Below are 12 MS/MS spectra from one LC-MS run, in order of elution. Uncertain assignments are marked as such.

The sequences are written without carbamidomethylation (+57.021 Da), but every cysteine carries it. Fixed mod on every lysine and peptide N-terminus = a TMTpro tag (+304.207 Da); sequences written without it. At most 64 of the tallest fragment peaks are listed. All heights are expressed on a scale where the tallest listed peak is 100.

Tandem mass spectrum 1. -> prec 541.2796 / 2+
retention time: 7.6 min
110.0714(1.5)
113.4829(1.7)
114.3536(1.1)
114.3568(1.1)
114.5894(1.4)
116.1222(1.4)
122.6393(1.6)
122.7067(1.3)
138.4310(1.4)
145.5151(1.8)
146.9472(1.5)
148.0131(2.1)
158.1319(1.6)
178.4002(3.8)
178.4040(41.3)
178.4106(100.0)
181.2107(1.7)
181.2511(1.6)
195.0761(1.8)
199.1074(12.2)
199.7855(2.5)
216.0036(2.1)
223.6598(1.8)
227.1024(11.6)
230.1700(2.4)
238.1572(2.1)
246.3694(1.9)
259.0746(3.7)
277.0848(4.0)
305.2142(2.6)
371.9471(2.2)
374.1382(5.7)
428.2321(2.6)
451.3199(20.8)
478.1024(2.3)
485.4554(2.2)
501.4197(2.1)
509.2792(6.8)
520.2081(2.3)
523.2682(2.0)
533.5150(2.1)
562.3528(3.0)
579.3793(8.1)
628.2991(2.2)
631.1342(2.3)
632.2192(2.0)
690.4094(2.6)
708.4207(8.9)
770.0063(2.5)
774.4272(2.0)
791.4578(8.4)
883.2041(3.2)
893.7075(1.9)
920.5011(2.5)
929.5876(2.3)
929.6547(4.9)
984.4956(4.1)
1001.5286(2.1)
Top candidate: unidentified
Measured neutral mass: 1080.545 Da

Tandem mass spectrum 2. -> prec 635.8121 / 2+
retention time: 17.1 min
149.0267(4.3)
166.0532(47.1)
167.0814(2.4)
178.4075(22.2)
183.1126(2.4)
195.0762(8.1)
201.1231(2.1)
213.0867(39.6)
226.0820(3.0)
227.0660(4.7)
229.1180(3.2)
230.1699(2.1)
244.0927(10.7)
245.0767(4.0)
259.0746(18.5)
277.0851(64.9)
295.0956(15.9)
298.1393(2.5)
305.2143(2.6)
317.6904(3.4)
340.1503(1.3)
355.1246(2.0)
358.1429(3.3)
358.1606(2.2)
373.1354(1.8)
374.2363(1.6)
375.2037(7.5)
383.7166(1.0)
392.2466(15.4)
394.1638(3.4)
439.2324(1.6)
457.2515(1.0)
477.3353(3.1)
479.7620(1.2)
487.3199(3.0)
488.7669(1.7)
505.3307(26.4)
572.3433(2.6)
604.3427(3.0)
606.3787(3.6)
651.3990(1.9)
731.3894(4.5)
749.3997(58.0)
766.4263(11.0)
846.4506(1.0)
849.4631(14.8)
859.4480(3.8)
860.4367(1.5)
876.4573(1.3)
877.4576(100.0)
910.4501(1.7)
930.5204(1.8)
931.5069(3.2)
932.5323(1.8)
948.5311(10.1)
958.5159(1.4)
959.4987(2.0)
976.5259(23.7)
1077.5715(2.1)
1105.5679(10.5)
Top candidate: unidentified
Measured neutral mass: 1269.610 Da

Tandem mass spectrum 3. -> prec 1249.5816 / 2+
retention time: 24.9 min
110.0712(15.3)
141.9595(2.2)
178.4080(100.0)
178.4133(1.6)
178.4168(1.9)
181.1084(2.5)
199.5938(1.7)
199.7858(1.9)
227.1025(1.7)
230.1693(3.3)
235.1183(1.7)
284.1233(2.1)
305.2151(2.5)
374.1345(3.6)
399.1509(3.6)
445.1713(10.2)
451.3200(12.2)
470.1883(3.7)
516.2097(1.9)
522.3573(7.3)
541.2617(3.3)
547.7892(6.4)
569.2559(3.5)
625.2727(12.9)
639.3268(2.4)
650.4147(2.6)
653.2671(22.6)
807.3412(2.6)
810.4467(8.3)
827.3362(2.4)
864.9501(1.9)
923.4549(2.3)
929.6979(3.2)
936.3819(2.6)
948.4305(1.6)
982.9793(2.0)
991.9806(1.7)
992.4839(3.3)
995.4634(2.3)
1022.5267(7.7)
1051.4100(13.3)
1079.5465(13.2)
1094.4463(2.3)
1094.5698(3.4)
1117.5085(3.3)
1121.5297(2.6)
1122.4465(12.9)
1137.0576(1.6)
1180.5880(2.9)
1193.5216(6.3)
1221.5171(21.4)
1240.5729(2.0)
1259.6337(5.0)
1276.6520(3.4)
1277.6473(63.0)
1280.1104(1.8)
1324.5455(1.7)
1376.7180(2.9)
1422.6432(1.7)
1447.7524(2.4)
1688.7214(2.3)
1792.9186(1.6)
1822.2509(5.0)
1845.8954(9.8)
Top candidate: none found
Measured neutral mass: 2497.149 Da

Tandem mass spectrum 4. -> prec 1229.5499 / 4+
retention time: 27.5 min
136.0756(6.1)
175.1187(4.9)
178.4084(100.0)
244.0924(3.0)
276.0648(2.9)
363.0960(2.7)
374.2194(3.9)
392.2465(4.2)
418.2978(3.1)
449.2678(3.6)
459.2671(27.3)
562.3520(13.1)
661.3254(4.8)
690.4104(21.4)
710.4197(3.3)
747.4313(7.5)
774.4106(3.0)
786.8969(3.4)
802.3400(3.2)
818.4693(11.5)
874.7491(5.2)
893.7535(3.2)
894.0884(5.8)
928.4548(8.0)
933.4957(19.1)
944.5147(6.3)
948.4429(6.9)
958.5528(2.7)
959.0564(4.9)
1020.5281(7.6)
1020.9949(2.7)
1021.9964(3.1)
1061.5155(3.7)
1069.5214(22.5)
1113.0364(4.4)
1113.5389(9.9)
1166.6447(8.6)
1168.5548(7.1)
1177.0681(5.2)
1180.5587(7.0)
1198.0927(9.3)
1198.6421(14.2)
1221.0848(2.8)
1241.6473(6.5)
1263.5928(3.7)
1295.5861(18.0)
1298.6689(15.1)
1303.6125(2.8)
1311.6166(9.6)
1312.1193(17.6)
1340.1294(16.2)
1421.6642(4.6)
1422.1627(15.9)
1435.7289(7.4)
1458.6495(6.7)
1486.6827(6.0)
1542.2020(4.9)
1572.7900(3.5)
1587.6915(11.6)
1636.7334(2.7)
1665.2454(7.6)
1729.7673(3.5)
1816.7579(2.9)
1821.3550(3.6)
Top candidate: not identified
Measured neutral mass: 4914.170 Da

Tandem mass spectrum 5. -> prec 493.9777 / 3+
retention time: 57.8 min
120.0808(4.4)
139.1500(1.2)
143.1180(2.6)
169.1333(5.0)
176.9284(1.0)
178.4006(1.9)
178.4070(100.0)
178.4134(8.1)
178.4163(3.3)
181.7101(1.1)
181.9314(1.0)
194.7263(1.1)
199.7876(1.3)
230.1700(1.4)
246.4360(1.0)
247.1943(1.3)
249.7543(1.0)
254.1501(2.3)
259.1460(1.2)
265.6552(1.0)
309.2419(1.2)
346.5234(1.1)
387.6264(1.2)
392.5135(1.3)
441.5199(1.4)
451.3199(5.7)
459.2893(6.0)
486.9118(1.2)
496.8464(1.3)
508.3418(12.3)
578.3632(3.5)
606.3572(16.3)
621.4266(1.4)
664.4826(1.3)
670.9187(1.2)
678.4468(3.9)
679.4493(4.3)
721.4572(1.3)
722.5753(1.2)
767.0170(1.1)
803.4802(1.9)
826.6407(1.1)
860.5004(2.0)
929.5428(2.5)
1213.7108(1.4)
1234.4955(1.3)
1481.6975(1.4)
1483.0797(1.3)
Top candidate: unknown
Measured neutral mass: 1478.911 Da

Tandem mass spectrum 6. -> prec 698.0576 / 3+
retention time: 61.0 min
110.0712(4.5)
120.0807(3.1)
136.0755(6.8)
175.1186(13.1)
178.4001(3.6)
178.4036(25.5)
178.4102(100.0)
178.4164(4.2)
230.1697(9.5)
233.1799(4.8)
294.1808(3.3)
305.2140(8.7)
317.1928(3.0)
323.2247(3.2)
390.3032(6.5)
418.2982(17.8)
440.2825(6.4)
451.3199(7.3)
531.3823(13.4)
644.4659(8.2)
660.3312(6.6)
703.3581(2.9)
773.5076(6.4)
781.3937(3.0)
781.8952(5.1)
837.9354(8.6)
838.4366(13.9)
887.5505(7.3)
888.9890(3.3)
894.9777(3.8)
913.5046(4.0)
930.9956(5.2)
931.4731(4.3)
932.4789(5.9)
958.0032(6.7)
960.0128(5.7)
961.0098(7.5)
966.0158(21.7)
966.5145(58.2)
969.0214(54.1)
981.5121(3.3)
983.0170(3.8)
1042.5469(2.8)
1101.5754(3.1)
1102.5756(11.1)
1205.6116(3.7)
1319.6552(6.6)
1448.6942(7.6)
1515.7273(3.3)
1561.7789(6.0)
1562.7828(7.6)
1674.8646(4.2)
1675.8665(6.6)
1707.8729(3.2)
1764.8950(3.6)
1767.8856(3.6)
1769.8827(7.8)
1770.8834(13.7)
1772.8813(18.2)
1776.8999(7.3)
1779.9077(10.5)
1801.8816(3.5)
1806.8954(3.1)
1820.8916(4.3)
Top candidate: unknown
Measured neutral mass: 2091.151 Da

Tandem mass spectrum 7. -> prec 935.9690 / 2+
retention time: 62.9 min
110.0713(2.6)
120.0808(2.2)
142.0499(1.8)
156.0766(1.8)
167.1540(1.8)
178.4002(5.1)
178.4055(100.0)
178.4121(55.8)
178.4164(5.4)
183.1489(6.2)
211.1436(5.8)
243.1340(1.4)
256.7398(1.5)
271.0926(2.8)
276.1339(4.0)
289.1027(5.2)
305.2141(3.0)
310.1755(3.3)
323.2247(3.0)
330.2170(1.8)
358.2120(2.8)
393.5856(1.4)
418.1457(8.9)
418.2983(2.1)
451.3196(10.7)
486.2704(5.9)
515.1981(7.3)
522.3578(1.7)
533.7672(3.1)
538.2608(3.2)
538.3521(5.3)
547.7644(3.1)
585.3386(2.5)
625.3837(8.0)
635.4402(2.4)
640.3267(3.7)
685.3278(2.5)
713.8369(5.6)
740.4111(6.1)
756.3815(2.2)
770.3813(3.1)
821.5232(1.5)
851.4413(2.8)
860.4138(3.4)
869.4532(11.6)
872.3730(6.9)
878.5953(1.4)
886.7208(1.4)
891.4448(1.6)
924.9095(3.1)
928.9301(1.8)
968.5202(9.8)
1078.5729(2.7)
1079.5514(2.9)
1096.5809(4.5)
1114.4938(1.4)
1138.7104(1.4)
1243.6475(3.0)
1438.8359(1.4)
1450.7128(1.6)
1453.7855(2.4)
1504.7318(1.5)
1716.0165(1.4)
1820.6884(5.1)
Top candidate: none found
Measured neutral mass: 1869.923 Da

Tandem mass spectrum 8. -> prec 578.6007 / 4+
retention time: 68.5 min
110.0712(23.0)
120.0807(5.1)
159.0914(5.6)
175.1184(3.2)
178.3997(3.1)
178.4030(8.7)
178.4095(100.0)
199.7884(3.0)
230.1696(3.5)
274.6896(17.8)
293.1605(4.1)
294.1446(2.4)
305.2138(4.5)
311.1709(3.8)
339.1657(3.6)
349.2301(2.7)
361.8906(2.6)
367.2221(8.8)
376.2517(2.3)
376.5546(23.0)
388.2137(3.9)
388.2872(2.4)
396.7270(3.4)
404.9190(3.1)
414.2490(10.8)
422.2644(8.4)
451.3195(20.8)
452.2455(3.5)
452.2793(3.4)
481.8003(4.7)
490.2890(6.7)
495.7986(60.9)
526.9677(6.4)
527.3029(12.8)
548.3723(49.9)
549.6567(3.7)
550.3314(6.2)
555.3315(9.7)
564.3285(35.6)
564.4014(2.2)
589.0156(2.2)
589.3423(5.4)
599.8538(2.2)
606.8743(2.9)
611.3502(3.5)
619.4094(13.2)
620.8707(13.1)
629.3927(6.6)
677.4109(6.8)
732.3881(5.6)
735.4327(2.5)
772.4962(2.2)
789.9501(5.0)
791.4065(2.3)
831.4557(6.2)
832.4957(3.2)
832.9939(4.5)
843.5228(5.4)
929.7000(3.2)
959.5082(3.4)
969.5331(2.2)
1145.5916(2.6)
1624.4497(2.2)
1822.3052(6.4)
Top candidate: no reliable match
Measured neutral mass: 2310.374 Da

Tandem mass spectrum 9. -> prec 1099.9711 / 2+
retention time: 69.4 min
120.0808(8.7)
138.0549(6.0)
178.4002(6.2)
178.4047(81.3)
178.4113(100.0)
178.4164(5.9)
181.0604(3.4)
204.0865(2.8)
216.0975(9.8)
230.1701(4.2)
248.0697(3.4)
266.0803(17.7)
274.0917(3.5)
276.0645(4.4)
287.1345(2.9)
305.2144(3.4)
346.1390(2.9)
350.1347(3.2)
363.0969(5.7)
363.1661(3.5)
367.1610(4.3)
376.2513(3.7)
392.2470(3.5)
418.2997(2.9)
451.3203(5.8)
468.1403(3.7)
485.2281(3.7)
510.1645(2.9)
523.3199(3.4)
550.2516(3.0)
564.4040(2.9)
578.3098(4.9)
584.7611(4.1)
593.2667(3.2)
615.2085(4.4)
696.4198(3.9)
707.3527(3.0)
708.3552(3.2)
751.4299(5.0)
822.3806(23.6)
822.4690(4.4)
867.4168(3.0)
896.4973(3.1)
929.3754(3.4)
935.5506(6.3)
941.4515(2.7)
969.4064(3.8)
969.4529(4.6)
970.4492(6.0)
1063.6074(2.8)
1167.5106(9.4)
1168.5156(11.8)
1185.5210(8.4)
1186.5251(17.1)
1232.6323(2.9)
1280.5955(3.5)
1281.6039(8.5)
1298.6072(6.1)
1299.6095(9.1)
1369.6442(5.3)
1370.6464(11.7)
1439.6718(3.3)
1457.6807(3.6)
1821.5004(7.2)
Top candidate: no peptide assigned
Measured neutral mass: 2197.928 Da

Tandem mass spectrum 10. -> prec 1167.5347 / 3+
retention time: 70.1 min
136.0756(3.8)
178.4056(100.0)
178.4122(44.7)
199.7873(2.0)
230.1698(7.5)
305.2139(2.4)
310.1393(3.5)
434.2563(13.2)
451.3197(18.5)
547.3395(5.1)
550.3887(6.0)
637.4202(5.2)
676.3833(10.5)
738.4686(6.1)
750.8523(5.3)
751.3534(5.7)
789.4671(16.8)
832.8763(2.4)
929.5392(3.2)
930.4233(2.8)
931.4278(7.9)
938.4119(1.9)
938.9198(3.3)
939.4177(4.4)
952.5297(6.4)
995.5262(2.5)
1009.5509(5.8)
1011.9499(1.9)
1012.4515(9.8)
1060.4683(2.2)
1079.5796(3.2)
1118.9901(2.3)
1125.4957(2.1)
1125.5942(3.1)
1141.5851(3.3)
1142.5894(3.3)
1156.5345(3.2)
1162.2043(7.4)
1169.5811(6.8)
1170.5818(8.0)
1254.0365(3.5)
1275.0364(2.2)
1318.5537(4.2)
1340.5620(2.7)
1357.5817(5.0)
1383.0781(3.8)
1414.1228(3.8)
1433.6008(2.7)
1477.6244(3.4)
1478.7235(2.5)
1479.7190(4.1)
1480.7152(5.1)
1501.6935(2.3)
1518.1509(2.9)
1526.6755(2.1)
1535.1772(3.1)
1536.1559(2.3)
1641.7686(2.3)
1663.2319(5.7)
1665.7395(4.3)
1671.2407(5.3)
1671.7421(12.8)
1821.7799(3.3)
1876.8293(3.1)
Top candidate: unassigned
Measured neutral mass: 3499.582 Da

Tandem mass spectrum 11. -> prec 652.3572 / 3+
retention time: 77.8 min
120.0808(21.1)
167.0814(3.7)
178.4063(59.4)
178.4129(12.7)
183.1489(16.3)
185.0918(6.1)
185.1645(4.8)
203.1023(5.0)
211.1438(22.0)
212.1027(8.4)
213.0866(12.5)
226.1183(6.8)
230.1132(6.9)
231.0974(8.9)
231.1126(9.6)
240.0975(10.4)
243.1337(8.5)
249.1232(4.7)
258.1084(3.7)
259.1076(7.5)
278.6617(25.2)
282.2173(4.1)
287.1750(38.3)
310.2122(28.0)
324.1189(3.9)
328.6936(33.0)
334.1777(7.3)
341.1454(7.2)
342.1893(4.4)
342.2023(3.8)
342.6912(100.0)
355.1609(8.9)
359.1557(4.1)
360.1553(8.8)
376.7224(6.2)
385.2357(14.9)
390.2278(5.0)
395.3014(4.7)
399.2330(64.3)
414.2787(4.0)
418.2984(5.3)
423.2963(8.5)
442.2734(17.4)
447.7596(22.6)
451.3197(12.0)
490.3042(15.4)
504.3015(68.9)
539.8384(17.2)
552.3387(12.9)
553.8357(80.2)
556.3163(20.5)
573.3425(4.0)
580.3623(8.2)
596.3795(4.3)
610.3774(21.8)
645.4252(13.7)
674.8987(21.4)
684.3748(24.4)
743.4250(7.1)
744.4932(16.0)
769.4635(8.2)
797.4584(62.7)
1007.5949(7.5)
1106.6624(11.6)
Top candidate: none found
Measured neutral mass: 1954.050 Da

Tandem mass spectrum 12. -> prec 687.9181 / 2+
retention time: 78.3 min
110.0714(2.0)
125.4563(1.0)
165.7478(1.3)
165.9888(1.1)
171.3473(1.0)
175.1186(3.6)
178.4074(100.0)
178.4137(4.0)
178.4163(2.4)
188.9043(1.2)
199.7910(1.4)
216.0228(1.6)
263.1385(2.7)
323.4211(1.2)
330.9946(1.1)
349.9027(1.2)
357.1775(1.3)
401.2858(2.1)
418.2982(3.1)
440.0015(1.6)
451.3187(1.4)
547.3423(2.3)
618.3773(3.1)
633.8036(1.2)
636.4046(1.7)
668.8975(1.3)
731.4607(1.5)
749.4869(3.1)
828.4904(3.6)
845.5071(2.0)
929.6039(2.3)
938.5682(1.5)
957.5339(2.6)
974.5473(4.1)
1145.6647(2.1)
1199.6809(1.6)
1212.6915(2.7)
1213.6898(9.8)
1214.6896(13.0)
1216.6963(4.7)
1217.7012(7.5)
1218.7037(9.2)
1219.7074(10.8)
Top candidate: LEAINELIR
Assignment confidence: 0.90
Modifications: only the fixed ones; Chemical formula: C55[13C]7H108N14[15N]2O18; Theoretical neutral mass: 1373.8203 Da; Protein's organism: Homo sapiens; Measured neutral mass: 1373.822 Da; Order taken from the database: none
Peaks accounted for:
175.12,y1
401.29,y3
418.30,b1
547.34,b2
618.38,b3
731.46,b4
828.49,y7
845.51,b5
957.53,y8
974.55,b6

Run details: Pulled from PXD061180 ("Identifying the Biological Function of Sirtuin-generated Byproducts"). Sample organism: Homo sapiens. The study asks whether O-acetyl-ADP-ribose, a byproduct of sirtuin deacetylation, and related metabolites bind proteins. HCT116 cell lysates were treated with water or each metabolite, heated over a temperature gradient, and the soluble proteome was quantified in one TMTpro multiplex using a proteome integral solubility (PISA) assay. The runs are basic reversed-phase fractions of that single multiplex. Sample conditions: strain: HCT116; material: cell lysate; extract: soluble fraction after 48-58 °C heat gradient; multiplexed treatments: water control, O-acetyl-ADP-ribose, ADP-ribose, nicotinamide, NAD, AMP (1 mM each). enzyme=trypsin. Spectra were recorded on Orbitrap Fusion Lumos using HCD fragmentation.